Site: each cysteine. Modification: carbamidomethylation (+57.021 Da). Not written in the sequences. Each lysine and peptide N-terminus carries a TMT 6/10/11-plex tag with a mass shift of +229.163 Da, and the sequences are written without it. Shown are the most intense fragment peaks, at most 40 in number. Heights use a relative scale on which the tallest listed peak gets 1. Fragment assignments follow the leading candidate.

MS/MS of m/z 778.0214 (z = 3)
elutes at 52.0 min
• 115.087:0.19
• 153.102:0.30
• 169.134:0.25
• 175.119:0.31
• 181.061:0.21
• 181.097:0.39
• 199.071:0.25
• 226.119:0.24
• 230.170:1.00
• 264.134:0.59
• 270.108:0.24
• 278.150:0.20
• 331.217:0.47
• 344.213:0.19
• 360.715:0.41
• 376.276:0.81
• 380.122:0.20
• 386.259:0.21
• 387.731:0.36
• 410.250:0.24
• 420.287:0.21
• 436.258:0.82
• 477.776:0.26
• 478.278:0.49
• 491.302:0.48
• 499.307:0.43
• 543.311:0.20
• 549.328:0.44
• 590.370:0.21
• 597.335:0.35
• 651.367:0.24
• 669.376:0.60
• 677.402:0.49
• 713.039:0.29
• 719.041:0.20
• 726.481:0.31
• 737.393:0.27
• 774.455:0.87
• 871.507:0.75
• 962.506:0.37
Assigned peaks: 175.119 [y1 +R] | 726.481 [y4 +PKP] | 420.287 [y5^2+ +L] | 549.328 [y7^2+ +EE] | 344.213 [b1 +N] | 543.311 [b3 +QA] | 230.170 [cleaved tag]
Likeliest peptide: NQAS(ph)DS(ph)ENEELPKPR
Confidence: 0.90
Chemical formula: C85[13C]8H154N24[15N]2O39P2
Explained intensity: 17%
Bonds covered: 6 of 14
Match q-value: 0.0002
Taxon: Homo sapiens
Observed mass: 2331.042 Da
Residues whose order the peaks leave open: Q2-A3, S4-N8, P12-P14

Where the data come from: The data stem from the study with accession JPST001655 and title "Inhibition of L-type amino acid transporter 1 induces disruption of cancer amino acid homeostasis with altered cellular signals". organism=Homo sapiens. The sample: material: biliary tract cancer cells; strain: KKU-100; time: 30 min; extract: Fe(III)-IMAC phosphopeptide enrichment. Proteins were digested with trypsin. Mass spectrometer: Q Exactive.